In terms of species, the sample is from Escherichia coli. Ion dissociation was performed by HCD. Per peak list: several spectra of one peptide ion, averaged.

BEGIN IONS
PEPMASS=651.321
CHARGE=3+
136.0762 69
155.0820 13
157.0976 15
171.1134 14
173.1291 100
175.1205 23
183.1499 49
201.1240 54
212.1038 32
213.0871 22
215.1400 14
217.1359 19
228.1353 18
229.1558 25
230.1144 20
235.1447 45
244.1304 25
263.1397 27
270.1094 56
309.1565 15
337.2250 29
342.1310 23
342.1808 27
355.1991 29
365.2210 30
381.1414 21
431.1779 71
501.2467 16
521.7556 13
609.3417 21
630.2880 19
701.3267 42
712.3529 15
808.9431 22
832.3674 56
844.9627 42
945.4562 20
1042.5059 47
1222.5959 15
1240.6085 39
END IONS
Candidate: SIEPGDIPTPLMAEYYR (0.99)
Modifications: none
Formula: C88H134N20O28S
Matched intensity: 50%
Protein: N-ethylmaleimide reductase (nemA, P77258)
Position in protein: 31-47
Organism: Escherichia coli
Assignments:
y(1) 175.12
y(3) 501.25
y(4) 630.29
y(5) 701.33
y(6) 832.37
y(7) 945.46
y(8) 1042.51
y(8)^2 521.76
y(10) 1240.61
b(2) 201.12
b(7) 712.35
y(10)-18 1222.60
a(2) 173.13
internal-PG 155.08
internal-PGD 270.11
internal-PLM 342.18
immonium Y 136.08